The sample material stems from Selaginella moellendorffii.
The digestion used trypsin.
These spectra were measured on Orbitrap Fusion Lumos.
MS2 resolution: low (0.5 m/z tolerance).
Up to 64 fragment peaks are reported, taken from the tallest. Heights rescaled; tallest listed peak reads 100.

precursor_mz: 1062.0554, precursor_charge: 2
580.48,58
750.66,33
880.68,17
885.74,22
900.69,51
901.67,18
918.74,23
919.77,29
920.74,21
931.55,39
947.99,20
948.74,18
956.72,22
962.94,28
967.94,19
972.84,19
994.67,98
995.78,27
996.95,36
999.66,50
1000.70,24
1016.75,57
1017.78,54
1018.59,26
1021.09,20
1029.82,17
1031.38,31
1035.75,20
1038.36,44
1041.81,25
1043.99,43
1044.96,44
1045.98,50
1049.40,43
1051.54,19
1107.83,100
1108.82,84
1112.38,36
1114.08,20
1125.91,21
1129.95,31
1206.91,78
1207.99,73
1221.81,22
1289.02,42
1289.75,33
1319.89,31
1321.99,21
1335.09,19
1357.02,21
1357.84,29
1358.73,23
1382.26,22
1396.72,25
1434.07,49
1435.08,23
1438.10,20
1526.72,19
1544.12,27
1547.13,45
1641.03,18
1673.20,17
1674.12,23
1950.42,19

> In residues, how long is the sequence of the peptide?
It contains 18 residues.

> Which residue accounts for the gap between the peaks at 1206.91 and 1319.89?
A residue mass of 113.08, that of leucine or isoleucine (L/I), matches the observed gap of 112.98.

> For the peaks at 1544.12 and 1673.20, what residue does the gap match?
The separation is 129.08, consistent with glutamate (E) at residue mass 129.04.

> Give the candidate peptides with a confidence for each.
GYDQLLNLVLDEAVEYLR (99%)

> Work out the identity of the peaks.
y4 = 580.48 | y6 = 750.66 | y15-H2O++ = 885.74 | b8-NH3 = 900.69 | b8-NH3 isotope = 901.67 | y8 = 994.67 | y8 isotope = 995.78 | b9 = 1016.75 | y9 = 1107.83 | y9 isotope = 1108.82 | b10 = 1129.95 | y10 = 1206.91 | y10 isotope = 1207.99 | y11 = 1319.89 | y12 = 1434.07 | y12 isotope = 1435.08 | b14 = 1544.12 | y13 = 1547.13 | b15 = 1673.20

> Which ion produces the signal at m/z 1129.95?
Assignment for m/z 1129.95: b10, i.e. the first 10 residues (GYDQLLNLVL), charge 1+.

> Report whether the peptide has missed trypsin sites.
No site was missed.

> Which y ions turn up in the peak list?
y4, y6, y8, y9, y10, y11, y12 and y13.

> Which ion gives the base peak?
The signal at m/z 1107.83 is annotated y9: the last 9 residues (LDEAVEYLR), charge 1+.